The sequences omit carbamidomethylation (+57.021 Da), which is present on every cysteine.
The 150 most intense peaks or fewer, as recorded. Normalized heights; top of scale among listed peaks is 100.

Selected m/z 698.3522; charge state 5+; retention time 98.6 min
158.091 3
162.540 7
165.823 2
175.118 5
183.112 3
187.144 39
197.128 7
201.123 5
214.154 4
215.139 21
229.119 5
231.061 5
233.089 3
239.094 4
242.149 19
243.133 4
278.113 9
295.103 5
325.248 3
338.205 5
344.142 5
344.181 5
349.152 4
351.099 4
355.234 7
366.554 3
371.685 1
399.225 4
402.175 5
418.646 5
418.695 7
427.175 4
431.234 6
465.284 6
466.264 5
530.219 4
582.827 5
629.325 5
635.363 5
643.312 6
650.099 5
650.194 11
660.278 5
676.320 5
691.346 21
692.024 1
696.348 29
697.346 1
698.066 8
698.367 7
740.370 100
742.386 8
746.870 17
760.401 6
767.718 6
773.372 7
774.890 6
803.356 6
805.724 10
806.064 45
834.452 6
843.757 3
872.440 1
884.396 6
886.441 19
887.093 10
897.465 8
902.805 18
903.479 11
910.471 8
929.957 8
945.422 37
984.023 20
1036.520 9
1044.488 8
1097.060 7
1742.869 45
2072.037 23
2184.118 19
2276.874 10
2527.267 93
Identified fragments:
mz,ion
175.118,y1 +R
803.356,y6
402.175,y6++
945.422,y8 +AA
1044.488,y9 +V
696.348,y12++ +PLH
746.870,y13++ +T
1742.869,y15 +HL
2072.037,y18 +TLD
1036.520,y18++
691.346,y18+++
805.724,y21+++ +DDI
886.441,y23+++ +EI
242.149,b2 +QL
355.234,b3 +L
760.401,b6 +QYN
158.091,y1-NH3
338.205,b3-NH3
465.284,b4-H2O
466.264,b4-NH3
629.325,b5-NH3
742.386,b6-H2O
214.154,a2
344.142,IDD internal
349.152,YNA internal
Top candidate: QLLQYNAEIDDITLDHLTPLHVAAHCGHHR
Match confidence: 0.90
Modified residues: only the fixed ones
Error: +0.9 ppm
Intensity explained: 34%
Cleavages seen: 13 of 29
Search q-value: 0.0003
Order not fixed by the main ion series: Q1-L2, Q4-N6, E8-I9, D10-I12, T13-D15, H16-L17, P19-H21, H25-H29

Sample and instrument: Species of origin: Carassius carassius. Sample conditions: material: brain; extract: phosphopeptides (TiO2 enrichment). Digestion: trypsin. Instrument = Q Exactive.